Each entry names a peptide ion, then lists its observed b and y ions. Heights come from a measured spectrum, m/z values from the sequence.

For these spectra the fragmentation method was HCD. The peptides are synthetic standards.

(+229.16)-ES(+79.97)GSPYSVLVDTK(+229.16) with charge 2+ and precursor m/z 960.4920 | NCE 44
359.21 49 b1
376.28 89 y1
477.32 100 y2
592.35 24 y3
691.42 14 y4

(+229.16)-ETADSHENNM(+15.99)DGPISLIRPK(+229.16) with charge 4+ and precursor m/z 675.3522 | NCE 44
237.17 2 y2^2
315.22 1 y3^2
359.21 18 b1
371.76 2 y4^2
376.28 16 y1
428.30 5 y5^2
435.71 9 b6^2
460.26 13 b2
471.82 6 y6^2
473.33 49 y2
500.23 10 b7^2
528.36 1 y7^2
531.30 12 b3
557.25 5 b8^2
576.89 9 y8^2
605.40 39 y9^2
614.28 3 b9^2
629.43 3 y3
646.32 100 b4
662.91 5 y10^2
733.36 62 b5
742.51 4 y4
773.82 1 b12^2
855.60 4 y5
870.42 4 b6
942.63 10 y6
1152.77 3 y8
1209.79 7 y9
1324.81 2 y10

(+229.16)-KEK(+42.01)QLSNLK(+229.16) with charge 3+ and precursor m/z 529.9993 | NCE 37
329.21 27 b3^2
376.28 100 y1
393.24 7 b4^2
449.78 7 b5^2
487.31 34 b2
489.36 32 y2
493.30 2 b6^2
550.32 4 b7^2
603.40 32 y3
657.41 25 b3
690.43 49 y4
785.47 17 b4
803.52 15 y5
898.56 4 b5

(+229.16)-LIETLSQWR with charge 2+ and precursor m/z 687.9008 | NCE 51
175.12 66 y1
343.25 100 b1
361.20 14 y2
456.34 51 b2
489.26 4 y3
576.29 6 y4
585.38 78 b3
686.43 40 b4
689.37 4 y5
790.42 6 y6
799.51 5 b5
886.54 2 b6
919.46 3 y7
1032.55 2 y8

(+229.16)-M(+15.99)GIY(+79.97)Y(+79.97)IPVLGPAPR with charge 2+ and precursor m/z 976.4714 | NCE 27
175.12 9 y1
272.17 56 y2
377.21 48 b1
434.23 13 b2
440.26 26 y4
497.28 100 y5
547.31 16 b3
610.37 84 y6
806.49 97 y8
1146.45 86 b6
1342.58 29 b8
1405.63 16 y11
1455.66 14 b9
1512.68 15 b10
1575.74 33 y13

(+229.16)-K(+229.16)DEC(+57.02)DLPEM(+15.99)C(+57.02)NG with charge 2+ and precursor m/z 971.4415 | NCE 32
190.08 4 y2
350.11 16 y3
497.15 14 y4
587.43 10 b1
610.32 62 b6^2
658.85 18 b7^2
702.46 27 b2
723.24 36 y6
723.37 58 b8^2
796.89 14 b9^2
836.33 7 y7
876.90 4 b10^2
933.93 4 b11^2
991.53 3 b4
1106.56 100 b5
1219.64 54 b6
1445.73 10 b8
1592.77 1 b9